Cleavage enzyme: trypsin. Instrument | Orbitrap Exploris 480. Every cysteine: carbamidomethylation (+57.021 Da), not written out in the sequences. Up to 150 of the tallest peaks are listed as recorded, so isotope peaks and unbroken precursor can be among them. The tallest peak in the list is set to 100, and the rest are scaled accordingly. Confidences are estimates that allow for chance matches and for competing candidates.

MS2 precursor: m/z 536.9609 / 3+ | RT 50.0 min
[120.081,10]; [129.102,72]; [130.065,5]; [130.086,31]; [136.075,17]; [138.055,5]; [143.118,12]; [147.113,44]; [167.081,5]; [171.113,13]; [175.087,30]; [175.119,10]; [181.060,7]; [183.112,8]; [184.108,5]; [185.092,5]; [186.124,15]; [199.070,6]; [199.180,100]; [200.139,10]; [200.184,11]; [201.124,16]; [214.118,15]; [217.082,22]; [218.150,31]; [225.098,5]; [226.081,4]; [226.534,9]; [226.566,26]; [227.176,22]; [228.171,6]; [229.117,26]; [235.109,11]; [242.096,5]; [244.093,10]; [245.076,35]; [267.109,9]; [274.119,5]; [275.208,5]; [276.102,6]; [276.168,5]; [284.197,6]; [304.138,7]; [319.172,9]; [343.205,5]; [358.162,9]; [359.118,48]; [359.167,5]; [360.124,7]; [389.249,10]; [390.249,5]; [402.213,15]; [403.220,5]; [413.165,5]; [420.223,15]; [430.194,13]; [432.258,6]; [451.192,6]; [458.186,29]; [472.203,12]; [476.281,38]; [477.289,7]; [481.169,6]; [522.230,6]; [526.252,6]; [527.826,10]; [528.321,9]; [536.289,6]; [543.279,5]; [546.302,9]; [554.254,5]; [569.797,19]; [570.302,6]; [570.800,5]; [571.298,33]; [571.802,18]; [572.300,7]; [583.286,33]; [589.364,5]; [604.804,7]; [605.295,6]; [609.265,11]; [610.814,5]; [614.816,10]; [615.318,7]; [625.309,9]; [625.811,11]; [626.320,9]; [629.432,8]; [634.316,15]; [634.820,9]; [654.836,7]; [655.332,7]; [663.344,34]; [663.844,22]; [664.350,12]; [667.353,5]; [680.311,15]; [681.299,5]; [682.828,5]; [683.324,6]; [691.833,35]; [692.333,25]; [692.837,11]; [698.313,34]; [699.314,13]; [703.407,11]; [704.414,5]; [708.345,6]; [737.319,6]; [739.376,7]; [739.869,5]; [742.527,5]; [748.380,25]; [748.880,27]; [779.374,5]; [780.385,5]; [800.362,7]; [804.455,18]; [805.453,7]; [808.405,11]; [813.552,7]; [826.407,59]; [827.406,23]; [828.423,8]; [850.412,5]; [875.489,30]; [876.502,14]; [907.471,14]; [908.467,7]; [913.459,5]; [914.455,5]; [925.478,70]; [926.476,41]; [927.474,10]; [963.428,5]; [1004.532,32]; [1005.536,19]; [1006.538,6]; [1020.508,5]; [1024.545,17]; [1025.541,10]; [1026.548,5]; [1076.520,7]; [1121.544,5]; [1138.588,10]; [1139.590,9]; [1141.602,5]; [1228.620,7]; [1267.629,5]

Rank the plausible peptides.
LGIPSHEATNISLTR (confident)

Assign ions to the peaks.
143.118 = a2, 171.113 = b2, 175.119 = y1, 186.124 = y3-H2O++, 276.168 = y2, 284.197 = b3, 343.205 = y6-H2O++, 389.249 = y3, 390.249 = y3 M+1, 476.281 = y4, 477.289 = y4 M+1, 571.298 = y10++, 571.802 = y10++ M+1, 572.300 = y10++ M+2, 589.364 = y5, 610.814 = b12++, 614.816 = y11++, 615.318 = y11++ M+1, 654.836 = y12-NH3++, 655.332 = y12-NH3++ M+1, 663.344 = y12++, 663.844 = y12++ M+1, 664.350 = y12++ M+2, 667.353 = b13++, 703.407 = y6, 704.414 = y6 M+1, 804.455 = y7, 805.453 = y7 M+1, 875.489 = y8, 1004.532 = y9, 1005.536 = y9 M+1, 1006.538 = y9 M+2, 1020.508 = b10, 1141.602 = y10, 1228.620 = y11

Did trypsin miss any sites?
The peptide contains none.

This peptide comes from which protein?
Flippase-like domain-containing protein (Ferpe_0606, H9UB43), residues 110 to 124.